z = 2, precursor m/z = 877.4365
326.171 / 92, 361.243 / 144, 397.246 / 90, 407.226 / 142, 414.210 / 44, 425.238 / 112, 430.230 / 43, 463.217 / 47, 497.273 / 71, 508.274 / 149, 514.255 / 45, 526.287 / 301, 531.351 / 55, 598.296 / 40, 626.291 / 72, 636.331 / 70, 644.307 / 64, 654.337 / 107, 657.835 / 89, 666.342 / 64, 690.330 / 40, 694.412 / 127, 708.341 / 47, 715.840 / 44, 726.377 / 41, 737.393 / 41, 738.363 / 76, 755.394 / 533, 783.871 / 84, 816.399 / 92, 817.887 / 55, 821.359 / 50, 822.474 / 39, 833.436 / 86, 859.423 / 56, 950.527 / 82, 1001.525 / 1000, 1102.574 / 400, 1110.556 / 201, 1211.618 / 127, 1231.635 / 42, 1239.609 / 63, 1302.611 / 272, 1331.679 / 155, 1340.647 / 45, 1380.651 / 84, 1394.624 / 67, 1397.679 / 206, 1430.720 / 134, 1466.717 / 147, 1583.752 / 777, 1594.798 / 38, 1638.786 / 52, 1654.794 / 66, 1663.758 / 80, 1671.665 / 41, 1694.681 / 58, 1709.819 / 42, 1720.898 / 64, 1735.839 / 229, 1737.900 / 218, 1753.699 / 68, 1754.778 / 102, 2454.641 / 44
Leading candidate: VAWGTEC[+57.0215]QQYAVITK
Posterior probability: 99%
Molecular formula: C78H120N20O24S | Calculated monoisotopic mass: 1752.8505 Da | Intensity explained: 27% | Cleavages seen: 11 of 14 | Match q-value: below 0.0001
Annotated peaks:
1583.752  y13
1397.679  y12
1110.556  y9
361.243  y3
694.412  y6
783.871  y13-17^2
1380.651  y12-17
950.527  y8
626.291  b6-18
1654.794  y14
644.307  b6
1239.609  y10
531.351  y5
1340.647  y11
414.210  b4
690.330  y12-18^2
822.474  y7

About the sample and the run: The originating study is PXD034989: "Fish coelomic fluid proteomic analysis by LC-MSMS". Protease used: trypsin. Instrument | timsTOF Pro.